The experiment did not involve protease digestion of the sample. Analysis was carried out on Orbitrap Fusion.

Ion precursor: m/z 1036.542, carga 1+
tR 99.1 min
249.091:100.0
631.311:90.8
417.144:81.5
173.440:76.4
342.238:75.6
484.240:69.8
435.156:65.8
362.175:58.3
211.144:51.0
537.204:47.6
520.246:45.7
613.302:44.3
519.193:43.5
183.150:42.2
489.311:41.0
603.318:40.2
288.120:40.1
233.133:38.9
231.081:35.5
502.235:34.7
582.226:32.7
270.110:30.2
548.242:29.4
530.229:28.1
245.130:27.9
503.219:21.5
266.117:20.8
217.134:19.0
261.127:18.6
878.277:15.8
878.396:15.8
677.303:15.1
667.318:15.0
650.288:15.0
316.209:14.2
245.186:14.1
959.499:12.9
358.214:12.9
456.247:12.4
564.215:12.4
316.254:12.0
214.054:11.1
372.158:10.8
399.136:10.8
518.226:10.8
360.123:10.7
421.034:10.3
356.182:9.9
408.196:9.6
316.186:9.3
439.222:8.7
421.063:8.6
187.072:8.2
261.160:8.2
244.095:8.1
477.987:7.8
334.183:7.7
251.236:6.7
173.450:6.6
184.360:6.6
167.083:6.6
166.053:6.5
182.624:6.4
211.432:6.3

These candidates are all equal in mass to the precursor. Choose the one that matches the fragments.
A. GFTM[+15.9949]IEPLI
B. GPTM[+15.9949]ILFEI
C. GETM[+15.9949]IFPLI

Best fit: C
Tally of matched b and y ions: 2 for A, 0 for B and 7 for C.

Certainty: high
Peaks accounted for: 631.311: b6-CH4SO, 417.144: b4-H2O, 342.238: y3, 484.240: b5-CH4SO, 435.156: b4, 362.175: internal TM[+15.9949]I, 520.246: a5, 489.311: y4, 288.120: b3, 548.242: b5, 530.229: b5-H2O, 677.303: b6-H2O, 245.186: y2, 358.214: internal IFP, 408.196: internal M[+15.9949]IF, 187.072: b2